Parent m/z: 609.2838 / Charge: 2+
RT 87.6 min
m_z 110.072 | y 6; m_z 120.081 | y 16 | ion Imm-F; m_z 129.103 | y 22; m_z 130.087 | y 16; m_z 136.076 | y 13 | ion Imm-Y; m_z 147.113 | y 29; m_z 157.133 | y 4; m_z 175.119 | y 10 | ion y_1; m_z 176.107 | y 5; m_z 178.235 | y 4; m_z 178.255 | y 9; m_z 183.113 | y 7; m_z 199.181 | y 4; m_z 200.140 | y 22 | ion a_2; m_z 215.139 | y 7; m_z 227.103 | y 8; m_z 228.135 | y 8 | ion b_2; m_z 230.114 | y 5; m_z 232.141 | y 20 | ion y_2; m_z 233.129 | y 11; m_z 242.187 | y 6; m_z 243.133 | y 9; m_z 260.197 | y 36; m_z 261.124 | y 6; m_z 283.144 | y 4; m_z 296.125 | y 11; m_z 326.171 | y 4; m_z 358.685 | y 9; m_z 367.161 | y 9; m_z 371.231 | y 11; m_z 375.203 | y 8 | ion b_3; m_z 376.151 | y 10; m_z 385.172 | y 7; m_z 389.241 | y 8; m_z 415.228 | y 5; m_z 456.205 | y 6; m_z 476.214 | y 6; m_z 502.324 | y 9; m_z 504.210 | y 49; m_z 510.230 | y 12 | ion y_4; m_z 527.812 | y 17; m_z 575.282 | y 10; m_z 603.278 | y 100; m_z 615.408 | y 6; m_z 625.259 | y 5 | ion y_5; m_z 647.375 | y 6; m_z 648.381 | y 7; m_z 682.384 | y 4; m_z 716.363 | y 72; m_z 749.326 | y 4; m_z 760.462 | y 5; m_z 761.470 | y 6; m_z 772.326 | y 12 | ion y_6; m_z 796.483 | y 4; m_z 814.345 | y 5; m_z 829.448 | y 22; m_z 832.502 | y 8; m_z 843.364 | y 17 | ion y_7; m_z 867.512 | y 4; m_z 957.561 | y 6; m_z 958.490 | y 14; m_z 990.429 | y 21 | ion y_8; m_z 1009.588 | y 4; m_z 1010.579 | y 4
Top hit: NLFAFDYN(+0.98)GR
Estimated probability: 0.98
Modified residues: deamidation on N8
Formula: C56H76N14O17
Theoretical neutral mass: 1216.5513 Da
Precursor error: +1.4 ppm
Bond coverage: 7 of 9
Residues whose order the peaks leave open: N1-L2, Y7-N8

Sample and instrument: Sampled organism(s): Moorella thermoacetica ATCC 39073. Digestion: trypsin. Data were collected with HCD fragmentation on Orbitrap Fusion Lumos.